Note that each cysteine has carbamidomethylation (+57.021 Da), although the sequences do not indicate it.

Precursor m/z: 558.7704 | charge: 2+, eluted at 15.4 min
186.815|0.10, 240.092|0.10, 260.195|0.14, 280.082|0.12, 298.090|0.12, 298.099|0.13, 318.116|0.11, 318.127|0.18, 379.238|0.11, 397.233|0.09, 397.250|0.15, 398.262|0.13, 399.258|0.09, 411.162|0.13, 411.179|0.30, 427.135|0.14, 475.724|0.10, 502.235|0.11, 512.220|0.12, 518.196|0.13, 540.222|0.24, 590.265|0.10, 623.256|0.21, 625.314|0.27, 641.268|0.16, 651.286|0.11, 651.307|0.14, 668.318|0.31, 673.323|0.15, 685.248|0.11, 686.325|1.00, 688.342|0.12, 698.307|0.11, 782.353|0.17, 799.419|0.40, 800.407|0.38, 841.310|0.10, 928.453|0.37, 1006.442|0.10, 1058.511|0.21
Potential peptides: {"STELECHLK": "99%"}
Calculated mass: 1115.5281 Da | Share of listed intensity explained: 44% | Bonds covered: 5 of 8 | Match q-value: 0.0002 | Precursor neutral mass: 1115.526 Da | Residues the ladder does not order: S1-T2, E5-C6, L8-K9
Fragment matches:
y2+ 260.195
b3+ 318.127
y3+ 397.250
CHL internal 411.179
ECH internal 427.135
LECH internal 540.222
y5-H2O+ 668.318
y5+ 686.325
y6+ 799.419
y7+ 928.453

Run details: The proteins had been digested by trypsin. For these measurements the instrument was timsTOF Pro.